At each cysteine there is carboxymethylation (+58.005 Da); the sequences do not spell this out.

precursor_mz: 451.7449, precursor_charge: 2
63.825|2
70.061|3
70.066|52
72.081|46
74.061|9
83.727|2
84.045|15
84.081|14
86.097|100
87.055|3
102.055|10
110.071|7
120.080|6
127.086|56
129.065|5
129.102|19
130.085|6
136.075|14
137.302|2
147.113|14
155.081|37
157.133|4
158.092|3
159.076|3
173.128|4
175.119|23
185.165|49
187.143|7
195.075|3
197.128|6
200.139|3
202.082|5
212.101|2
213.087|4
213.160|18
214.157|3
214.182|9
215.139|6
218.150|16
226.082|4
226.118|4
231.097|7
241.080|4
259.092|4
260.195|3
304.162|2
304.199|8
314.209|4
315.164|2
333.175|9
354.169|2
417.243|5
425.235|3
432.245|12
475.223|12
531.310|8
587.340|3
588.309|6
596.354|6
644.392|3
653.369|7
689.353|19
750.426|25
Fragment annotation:
147.113	y1+ +K
218.150	y2+ +A
333.175	y3+ +D
432.245	y4+ +V
531.310	y5+ +V
644.392	y6+ +L
259.092	b2+ +EE
129.102	y1-H2O+
130.085	y1-NH3+
200.139	y2-H2O+
315.164	y3-H2O+
241.080	b2-H2O+
354.169	b3-H2O+
102.055	a1+
231.097	a2+
72.081	V immonium
84.045	E-H2O immonium
84.081	K-NH3 immonium
86.097	L/I immonium
Possible identities:
#1 EELVVDAK, 0.99
PTMs: none
Calculated mass: 901.4757 Da
Mass error: -0.5 ppm

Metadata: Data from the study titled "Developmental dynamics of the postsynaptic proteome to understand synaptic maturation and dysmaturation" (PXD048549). Organisms in this study: Callithrix jacchus and Mus musculus. The proteins were cleaved with trypsin. The fragmentation method was HCD, and the measurements were made on Q Exactive HF-X.